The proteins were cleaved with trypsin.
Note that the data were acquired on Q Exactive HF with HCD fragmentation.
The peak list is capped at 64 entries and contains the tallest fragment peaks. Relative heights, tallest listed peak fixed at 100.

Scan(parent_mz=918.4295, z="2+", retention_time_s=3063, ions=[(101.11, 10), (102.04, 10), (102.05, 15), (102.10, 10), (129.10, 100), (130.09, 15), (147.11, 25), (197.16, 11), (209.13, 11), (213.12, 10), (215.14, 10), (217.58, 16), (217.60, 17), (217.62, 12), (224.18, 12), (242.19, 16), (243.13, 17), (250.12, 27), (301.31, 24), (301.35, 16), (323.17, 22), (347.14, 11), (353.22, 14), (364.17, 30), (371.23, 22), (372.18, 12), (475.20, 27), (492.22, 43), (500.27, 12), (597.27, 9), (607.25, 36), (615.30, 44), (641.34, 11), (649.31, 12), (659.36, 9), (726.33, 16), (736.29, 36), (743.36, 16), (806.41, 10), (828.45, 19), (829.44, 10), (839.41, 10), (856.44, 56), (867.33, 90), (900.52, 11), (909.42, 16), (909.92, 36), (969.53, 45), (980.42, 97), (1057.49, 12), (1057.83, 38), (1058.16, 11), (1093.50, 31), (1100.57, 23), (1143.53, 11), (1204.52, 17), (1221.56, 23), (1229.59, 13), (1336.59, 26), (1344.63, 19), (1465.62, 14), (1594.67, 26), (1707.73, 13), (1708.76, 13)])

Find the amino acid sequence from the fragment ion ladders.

Since the precursor at m/z 918.4295 has charge 2+, its neutral mass is 1834.844 Da.

Reading the y ions from the C-terminus, with water plus a proton (19.018) as the start:
y1 147.11: +128.09 = K
y2 250.12: +103.01 = C
y3 364.17: +114.05 = N
y4 492.22: +128.05 = Q
y5 607.25: +115.03 = D
y6 736.29: +129.04 = E
y7 867.33: +131.04 = M
y8 980.42: +113.09 = L/I
y9 1093.50: +113.08 = L/I
y10 1221.56: +128.06 = Q
y11 1336.59: +115.03 = D
y12 1465.62: +129.03 = E
y13 1594.67: +129.05 = E
Subtracting the last y ion from MH+: 241.18 = possibly K + L/I

b fragments, read from the N-terminus, starting with one proton (1.007):
b2 242.19: +241.18 = possibly K + L/I
b3 371.23: +129.04 = E
b4 500.27: +129.04 = E
b5 615.30: +115.03 = D
b6 743.36: +128.06 = Q
b7 856.44: +113.08 = L/I
b8 969.53: +113.09 = L/I
b9 1100.57: +131.04 = M
b10 1229.59: +129.02 = E
b11 1344.63: +115.04 = D

From these steps alone: {241.18}EEDQLLMEDQNCK. L stands for leucine or isoleucine, which have the same mass.

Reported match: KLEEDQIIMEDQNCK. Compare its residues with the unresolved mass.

- KL: calculated 241.179, observed 241.18
The peptide's calculated mass is 1834.844 Da.

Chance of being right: 99%
Fragment ions: a1 (101.11); immonium E (102.05); y1-H2O (129.10); y1-NH3 (130.09); y1 (147.11); internal-LE-CO (215.14); b2-H2O (224.18); b2 (242.19); internal-LE (243.13); y2 (250.12); y3-NH3 (347.14); b3-H2O (353.22); y3 (364.17); b3 (371.23); internal-LEE (372.18); y4-NH3 (475.20); y4 (492.22); b4 (500.27); y5 (607.25); b5 (615.30); b6-NH3 (726.33); y6 (736.29); b6 (743.36); a7 (828.45); b7-NH3 (839.41); b7 (856.44); y7 (867.33); precursor-H2O++ (909.42); precursor-NH3++ (909.92); b8 (969.53); y8 (980.42); y9 (1093.50); b9 (1100.57); y10-NH3 (1204.52); y10 (1221.56); b10 (1229.59); y11 (1336.59); b11 (1344.63); y12 (1465.62); y13 (1594.67); y14 (1707.73)